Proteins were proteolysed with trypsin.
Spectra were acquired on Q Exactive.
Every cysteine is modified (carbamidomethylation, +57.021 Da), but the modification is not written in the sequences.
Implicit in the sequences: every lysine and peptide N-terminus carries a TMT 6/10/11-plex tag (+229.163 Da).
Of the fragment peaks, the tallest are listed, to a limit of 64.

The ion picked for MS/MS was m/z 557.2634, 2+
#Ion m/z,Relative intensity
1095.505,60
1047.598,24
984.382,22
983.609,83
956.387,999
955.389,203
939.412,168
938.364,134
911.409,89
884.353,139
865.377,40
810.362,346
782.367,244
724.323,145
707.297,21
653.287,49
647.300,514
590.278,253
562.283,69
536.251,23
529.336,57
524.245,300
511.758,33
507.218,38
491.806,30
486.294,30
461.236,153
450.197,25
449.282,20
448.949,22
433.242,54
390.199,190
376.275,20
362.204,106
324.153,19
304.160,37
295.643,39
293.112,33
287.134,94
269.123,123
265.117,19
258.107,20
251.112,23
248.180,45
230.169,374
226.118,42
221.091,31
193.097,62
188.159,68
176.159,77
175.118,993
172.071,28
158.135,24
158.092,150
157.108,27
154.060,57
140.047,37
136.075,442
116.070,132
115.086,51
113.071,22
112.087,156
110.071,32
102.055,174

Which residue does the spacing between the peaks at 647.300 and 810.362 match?
The gap equals 163.062 and corresponds to tyrosine (Y), which has a residue mass of 163.063.

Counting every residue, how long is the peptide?
A total of 7 residues.

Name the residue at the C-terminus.
R, that is, arginine.

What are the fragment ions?
y1 175.118 | y2 304.160 | y4 524.245 | y5 653.287 | y6 724.323 | b1 390.199 | b2 461.236 | b3 590.278 | b4 647.300 | b5 810.362 | b6 939.412 | y1-H2O 157.108 | y1-NH3 158.092 | y2-NH3 287.134 | y3-NH3 450.197 | y4-NH3 507.218 | y6-NH3 707.297 | a1 362.204 | a2 433.242 | a3 562.283 | a5 782.367 | a6 911.409 | int GY-CO 193.097 | int GY 221.091 | int AEG 258.107 | int YE-CO 265.117 | int YE 293.112 | immonium E 102.055 | immonium R-NH3 112.087 | immonium Y 136.075 | cleaved tag 230.169

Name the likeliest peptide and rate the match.
CAEGYER
P(correct): 99%

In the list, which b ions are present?
b1, b2, b3, b4, b5 and b6.

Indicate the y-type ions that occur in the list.
y1, y2, y4, y5 and y6.